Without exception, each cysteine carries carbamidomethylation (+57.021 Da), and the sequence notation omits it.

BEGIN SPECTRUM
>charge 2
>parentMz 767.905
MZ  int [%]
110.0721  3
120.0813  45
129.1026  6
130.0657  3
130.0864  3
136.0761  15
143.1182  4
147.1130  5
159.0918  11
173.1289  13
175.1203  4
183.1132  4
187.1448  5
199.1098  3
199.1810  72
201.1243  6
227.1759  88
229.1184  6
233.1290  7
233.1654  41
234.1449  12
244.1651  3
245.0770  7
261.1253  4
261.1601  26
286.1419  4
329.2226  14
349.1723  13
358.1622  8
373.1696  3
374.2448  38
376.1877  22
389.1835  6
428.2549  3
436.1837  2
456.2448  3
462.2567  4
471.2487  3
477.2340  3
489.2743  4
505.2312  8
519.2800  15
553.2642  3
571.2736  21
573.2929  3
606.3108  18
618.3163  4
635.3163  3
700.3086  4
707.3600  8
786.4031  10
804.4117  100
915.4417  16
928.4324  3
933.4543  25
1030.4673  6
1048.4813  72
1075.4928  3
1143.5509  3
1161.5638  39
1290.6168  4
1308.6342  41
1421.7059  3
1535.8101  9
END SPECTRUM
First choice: ILFLDEPTSGLDSK
Conf.: near certain, 99%
Also possible: none
Chemical formula: C69H111N15O24
Theoretical neutral mass: 1533.7926 Da
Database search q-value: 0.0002
Residues whose order the peaks leave open: none
Peaks accounted for:
- Imm-F, 120.0813
- y1-H2O, 129.1026
- y1-NH3, 130.0864
- y1, 147.1130
- internal PT, 199.1098
- a2, 199.1810
- internal LD-CO, 201.1243
- b2, 227.1759
- internal LD, 229.1184
- internal LF-CO, 233.1654
- y2, 234.1449
- internal DE, 245.0770
- internal LF, 261.1601
- internal PTS, 286.1419
- y3, 349.1723
- internal LDE, 358.1622
- internal SGLD, 373.1696
- b3, 374.2448
- internal FLD, 376.1877
- internal PTSGL, 456.2448
- y4, 462.2567
- internal LFLD, 489.2743
- internal FLDE, 505.2312
- y5, 519.2800
- internal PTSGLD, 571.2736
- y6, 606.3108
- y7, 707.3600
- y8-H2O, 786.4031
- y8, 804.4117
- y9-H2O, 915.4417
- y9, 933.4543
- y10-H2O, 1030.4673
- y10, 1048.4813
- y11-H2O, 1143.5509
- y11, 1161.5638
- y12-H2O, 1290.6168
- y12, 1308.6342
- y13, 1421.7059

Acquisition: Organism of origin: Sordaria macrospora. Conditions of this sample: material: mycelium; medium: Sordaria Westergaard's medium with 50 nM biotin and 40 mg/L arginine; time: 4 days growth; treatment: biotin boost 10 µM, 30 min; extract: biotin affinity purification (Strep-Tactin). Enzymatic digestion was performed using trypsin. Instrument = Q Exactive HF. Processing: isotope clusters collapsed and converted to charge 1; other peaks left as measured.